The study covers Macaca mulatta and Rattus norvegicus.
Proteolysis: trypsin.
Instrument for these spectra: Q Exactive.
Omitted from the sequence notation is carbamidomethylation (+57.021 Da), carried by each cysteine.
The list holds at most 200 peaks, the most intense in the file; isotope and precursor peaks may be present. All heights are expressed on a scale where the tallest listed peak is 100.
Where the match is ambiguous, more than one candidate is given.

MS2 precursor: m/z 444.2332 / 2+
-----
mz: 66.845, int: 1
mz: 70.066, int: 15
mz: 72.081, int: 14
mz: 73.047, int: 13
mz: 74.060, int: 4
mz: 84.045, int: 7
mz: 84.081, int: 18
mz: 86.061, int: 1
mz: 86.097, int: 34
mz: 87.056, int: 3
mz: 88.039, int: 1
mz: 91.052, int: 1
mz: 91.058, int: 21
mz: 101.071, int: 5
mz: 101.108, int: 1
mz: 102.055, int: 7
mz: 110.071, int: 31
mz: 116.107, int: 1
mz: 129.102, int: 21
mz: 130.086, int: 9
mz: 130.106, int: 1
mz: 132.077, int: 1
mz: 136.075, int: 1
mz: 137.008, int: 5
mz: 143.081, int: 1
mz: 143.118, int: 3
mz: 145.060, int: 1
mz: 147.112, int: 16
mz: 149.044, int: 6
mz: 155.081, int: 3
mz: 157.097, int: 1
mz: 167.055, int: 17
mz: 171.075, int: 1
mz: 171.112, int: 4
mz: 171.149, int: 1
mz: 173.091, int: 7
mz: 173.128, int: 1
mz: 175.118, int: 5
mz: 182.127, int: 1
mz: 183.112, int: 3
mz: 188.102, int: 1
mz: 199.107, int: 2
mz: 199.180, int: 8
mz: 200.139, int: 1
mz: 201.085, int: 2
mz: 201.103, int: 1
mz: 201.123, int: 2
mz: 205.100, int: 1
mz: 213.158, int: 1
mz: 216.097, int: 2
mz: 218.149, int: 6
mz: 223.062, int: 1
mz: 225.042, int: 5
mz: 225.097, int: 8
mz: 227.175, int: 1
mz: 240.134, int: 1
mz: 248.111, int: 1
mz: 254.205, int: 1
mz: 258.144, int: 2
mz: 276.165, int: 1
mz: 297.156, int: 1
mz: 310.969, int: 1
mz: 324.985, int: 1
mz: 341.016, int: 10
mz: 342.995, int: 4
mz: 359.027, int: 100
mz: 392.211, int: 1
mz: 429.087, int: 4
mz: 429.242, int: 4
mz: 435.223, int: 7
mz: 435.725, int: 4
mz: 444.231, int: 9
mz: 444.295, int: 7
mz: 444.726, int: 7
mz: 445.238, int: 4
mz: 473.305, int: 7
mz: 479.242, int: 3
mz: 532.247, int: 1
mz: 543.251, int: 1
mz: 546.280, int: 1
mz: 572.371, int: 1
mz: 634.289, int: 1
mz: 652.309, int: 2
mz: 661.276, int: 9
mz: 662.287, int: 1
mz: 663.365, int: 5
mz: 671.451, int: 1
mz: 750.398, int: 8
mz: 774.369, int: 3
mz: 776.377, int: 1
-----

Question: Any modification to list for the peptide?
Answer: None.

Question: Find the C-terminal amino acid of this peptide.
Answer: Lysine, symbol K.

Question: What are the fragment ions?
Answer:
y1 147.112
y2 218.149
y4 392.211
y5 479.242
y7 663.365
y8 750.398
b2 225.097
y1-18 129.102
y1-17 130.086
y2-18 200.139
y2-17 201.123
precursor-18^2 435.223
precursor^2 444.231
K-17 immonium 84.081
L/I immonium 86.097
K immonium 101.108
H immonium 110.071
y1-18 isotope 130.106
precursor-18^2 isotope 435.725

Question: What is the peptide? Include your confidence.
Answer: HSALSSSAK
Assignment confidence: near certain
Next best: none found

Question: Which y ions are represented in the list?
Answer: y1, y2, y4, y5, y7 and y8.

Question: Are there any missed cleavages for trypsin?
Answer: No missed sites.

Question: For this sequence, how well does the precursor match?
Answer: m/z (calc) = 444.2327; error = +1.1 ppm.

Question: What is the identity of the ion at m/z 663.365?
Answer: Ion: y7. m/z: 663.365. Corresponds to the last 7 residues (ALSSSAK), charge 1+.